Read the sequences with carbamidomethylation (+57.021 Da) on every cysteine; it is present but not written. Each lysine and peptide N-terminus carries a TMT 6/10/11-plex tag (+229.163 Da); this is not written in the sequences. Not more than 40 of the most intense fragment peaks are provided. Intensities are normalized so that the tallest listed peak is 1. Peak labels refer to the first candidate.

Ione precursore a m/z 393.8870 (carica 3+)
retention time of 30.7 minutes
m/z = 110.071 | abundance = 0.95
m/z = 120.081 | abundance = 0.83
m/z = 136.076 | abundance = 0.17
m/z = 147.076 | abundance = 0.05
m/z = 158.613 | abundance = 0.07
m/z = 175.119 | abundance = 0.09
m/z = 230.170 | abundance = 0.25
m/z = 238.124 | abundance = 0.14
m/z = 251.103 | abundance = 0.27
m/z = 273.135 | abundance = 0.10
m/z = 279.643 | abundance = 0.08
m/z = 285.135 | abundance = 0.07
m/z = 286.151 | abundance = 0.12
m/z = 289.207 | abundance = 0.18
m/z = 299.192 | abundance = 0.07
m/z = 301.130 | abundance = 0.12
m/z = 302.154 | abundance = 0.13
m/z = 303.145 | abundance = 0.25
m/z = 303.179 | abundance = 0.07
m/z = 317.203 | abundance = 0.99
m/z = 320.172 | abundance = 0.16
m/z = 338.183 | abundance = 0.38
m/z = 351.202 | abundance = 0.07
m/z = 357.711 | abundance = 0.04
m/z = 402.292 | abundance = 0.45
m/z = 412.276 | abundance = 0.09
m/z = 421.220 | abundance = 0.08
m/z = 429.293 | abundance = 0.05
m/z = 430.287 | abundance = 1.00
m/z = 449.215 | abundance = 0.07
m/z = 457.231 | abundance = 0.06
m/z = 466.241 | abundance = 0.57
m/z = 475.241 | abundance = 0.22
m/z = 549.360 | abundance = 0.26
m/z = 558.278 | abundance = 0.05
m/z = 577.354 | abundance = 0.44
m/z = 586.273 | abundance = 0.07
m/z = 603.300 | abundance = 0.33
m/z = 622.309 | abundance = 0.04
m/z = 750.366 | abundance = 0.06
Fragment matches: 147.076 y1, 303.179 y2, 466.241 y3, 603.300 y4, 302.154 y4(2+), 750.366 y5, 317.203 b1, 430.287 b2, 577.354 b3, 357.711 b4(2+), 286.151 y2-17, 449.215 y3-17, 586.273 y4-17, 412.276 b2-18, 289.207 a1, 402.292 a2, 549.360 a3, 273.135 internal HY-28, 285.135 internal FH, 301.130 internal HY, 320.172 internal YR, 457.231 internal HYR, 110.071 imm. H, 120.081 imm. F, 136.076 imm. Y, 230.170 tag ion
Leading candidate: SLFHYRQ
Posterior probability: 0.99
Modified residues: only the fixed ones | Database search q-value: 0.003 | Residues the ladder does not order: none

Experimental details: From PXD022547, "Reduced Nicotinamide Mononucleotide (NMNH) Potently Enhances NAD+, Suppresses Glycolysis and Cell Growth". The biological material was derived from Homo sapiens. Recorded for this sample: material: cultured cells. The digesting enzyme was trypsin. Fragmentation: HCD; instrument: Orbitrap Fusion Lumos.